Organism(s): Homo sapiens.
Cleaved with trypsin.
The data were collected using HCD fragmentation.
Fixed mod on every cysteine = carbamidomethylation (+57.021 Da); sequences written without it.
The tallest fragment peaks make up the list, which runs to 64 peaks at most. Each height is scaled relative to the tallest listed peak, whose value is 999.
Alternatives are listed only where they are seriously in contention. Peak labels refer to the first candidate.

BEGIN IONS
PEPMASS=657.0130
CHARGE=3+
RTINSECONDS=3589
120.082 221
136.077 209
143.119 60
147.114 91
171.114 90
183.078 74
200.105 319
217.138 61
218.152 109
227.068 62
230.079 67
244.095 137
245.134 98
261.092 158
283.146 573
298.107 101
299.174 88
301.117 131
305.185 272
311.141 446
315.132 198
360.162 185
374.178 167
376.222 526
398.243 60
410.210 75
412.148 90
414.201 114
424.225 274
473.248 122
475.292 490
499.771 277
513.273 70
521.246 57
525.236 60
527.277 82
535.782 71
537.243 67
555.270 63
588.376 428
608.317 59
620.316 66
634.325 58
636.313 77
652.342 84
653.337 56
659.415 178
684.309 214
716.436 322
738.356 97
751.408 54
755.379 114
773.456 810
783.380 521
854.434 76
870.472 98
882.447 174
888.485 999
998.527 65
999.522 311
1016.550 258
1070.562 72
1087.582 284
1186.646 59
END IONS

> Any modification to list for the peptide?
Modifications to report: none.

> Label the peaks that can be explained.
m/z 147.114: y1+ +K
m/z 218.152: y2+ +A
m/z 305.185: y3+ +S
m/z 376.222: y4+ +A
m/z 475.292: y5+ +V
m/z 588.376: y6+ +L
m/z 659.415: y7+ +A
m/z 716.436: y8+ +G
m/z 773.456: y9+ +G
m/z 888.485: y10+ +D
m/z 1016.550: y11+ +Q
m/z 1087.582: y12+ +A
m/z 1186.646: y13+ +V
m/z 311.141: b2+ +FY
m/z 424.225: b3+ +L
m/z 555.270: b4+ +M
m/z 684.309: b5+ +E
m/z 783.380: b6+ +V
m/z 882.447: b7+ +V
m/z 870.472: y10-H2O+
m/z 998.527: y11-H2O+
m/z 999.522: y11-NH3+
m/z 499.771: y11-H2O++
m/z 1070.562: y12-NH3+
m/z 535.782: y12-NH3++
m/z 283.146: a2+
m/z 143.119: VA-CO internal
m/z 171.114: VA internal
m/z 200.105: AQ internal
m/z 217.138: LM-CO internal
m/z 230.079: DGG internal
m/z 244.095: QD internal
m/z 245.134: LM internal
m/z 261.092: ME internal
m/z 299.174: VAQ internal
m/z 301.117: QDG internal
m/z 315.132: AQD internal
m/z 360.162: MEV internal
m/z 374.178: LME internal
m/z 398.243: VVAQ internal
m/z 414.201: VAQD internal
m/z 473.248: LMEV internal
m/z 537.243: YLME internal
m/z 120.082: immonium F
m/z 136.077: immonium Y

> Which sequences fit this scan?
  FYLMEVVAQDGGALVASAK 0.99

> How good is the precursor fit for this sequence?
m/z (calc) = 657.0082; error = +7.4 ppm.

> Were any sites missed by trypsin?
The peptide contains none.